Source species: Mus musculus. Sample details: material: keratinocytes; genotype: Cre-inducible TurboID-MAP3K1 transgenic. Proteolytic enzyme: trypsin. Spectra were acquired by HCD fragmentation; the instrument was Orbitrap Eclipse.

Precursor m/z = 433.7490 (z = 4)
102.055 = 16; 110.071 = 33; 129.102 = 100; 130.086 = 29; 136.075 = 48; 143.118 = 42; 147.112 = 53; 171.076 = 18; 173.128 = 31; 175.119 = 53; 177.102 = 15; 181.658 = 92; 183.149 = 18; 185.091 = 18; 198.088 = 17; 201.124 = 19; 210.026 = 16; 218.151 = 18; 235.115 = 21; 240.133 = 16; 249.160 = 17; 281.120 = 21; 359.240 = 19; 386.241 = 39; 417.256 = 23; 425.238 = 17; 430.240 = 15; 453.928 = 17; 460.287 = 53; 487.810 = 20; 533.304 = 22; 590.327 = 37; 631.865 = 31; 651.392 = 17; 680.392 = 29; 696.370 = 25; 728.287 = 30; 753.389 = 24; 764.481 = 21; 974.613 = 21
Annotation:
129.10 → y1-H2O
147.11 → y1
386.24 → y4
110.07 → H immonium
173.13 → a2
631.87 → y12++
680.39 → y13++
130.09 → y1-NH3
974.61 → y9
764.48 → y7
487.81 → y9++
201.12 → b2
218.15 → y2
453.93 → y13+++
651.39 → y6
240.13 → int. PAA
Proposed peptides:
  LSTAPSNSPILKHPAAK [99%]
Mods: none
Calculated mass: 1730.9679 Da
Intensity explained: 42%
Cleavages seen: 9 of 16
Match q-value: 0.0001
Order taken from the database: L1-S2, T3-A4, S6-S8, P9-I10, K12-H13, P14-A15